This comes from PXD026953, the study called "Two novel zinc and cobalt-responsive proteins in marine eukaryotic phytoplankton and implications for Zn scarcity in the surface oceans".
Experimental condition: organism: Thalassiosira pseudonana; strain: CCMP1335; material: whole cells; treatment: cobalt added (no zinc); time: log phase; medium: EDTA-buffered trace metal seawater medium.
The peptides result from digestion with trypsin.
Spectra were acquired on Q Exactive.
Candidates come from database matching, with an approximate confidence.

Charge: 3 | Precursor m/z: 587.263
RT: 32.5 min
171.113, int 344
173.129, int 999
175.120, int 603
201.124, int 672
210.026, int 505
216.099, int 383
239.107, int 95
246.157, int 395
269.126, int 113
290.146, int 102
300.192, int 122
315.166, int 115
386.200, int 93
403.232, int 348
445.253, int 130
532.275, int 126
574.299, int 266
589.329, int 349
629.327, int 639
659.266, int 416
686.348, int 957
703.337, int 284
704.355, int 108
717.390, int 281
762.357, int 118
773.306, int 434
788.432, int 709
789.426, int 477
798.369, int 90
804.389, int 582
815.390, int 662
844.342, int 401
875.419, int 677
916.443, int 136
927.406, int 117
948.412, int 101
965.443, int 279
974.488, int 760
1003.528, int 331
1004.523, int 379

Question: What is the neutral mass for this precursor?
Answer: 1758.767 Da, i.e. (m/z − 1.00728) × 3.

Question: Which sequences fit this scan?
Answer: EREEDNATEGPELDR
Estimated confidence: 99%

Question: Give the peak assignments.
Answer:
686.35  y6
815.39  y7
629.33  y5
175.12  y1
773.31  b6
659.27  b5
844.34  b7
403.23  y3
916.44  y8
532.28  y4
315.17  y5^2+
269.13  b2-NH3
290.15  y2
386.20  y3-NH3
798.37  y7-NH3

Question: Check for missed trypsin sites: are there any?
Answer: 1 skipped, after R2.